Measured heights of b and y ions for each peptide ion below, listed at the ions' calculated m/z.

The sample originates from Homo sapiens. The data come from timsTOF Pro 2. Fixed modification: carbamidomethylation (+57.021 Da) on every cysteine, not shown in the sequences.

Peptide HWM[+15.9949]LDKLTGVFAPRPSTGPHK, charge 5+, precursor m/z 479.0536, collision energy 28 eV
597.823,999 y11^2
675.867,781 y13^2
470.739,712 b7^2
324.146,586 b2
488.770,586 y9^2
471.181,551 b3
626.326,505 y6
539.294,356 y5
524.288,333 y10^2
977.504,287 b17^2
438.246,253 y4
699.292,126 b5

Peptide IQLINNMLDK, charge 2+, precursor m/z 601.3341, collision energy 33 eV
734.350,999 y6
242.150,803 b2
375.224,749 y3
506.264,630 y4
262.140,456 y2
960.518,445 y8
620.307,423 y5
355.234,369 b3
847.434,261 y7
1055.555,109 b9

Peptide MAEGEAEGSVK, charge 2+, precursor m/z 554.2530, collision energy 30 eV
776.378,999 y8
976.458,542 y10
518.192,271 b5
961.393,173 b10
519.277,136 y5
589.229,123 b6

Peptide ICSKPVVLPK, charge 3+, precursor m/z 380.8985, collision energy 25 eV
343.189,999 b6^2
357.250,984 y3
244.166,496 y2
652.439,404 y6
685.370,297 b6
456.318,282 y4
867.566,221 y8
489.249,99 b4

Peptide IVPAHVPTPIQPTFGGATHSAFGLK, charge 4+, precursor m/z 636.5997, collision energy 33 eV
456.769,999 b9^2
518.309,711 b5
1045.542,500 y11
1293.659,403 y13
1192.611,384 y12
617.377,211 b6
695.859,192 y14^2
1390.711,192 y14